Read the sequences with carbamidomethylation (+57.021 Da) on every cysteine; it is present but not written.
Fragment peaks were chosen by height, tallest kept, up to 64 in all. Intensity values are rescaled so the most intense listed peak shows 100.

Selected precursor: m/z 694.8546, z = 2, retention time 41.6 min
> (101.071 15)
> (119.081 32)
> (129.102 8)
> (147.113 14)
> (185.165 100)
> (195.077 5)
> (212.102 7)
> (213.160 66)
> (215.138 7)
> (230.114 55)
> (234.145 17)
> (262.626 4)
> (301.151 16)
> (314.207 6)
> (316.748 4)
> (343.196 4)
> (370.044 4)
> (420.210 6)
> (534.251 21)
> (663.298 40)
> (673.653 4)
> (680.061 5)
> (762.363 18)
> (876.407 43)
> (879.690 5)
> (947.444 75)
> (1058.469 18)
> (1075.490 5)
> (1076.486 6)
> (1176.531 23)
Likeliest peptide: VLTQANVENDASK, probability 99%
Molecular formula: C57H97N17O23
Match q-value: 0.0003
Observed mass: 1387.695 Da
Residues the ladder does not order: V1-L2, D10-A11
Peak labels:
* 147.113 = y1
* 234.145 = y2
* 420.210 = y4
* 534.251 = y5
* 663.298 = y6
* 762.363 = y7
* 876.407 = y8
* 947.444 = y9
* 213.160 = b2
* 314.207 = b3
* 129.102 = y1-H2O
* 1058.469 = y10-NH3
* 185.165 = a2
* 212.102 = TQ-H2O internal
* 215.138 = LT internal
* 230.114 = TQ internal
* 301.151 = TQA internal
* 343.196 = LTQ internal
* 101.071 = Q immonium

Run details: Conditions of this sample: organism: Helicobacter pylori. Digestion: trypsin.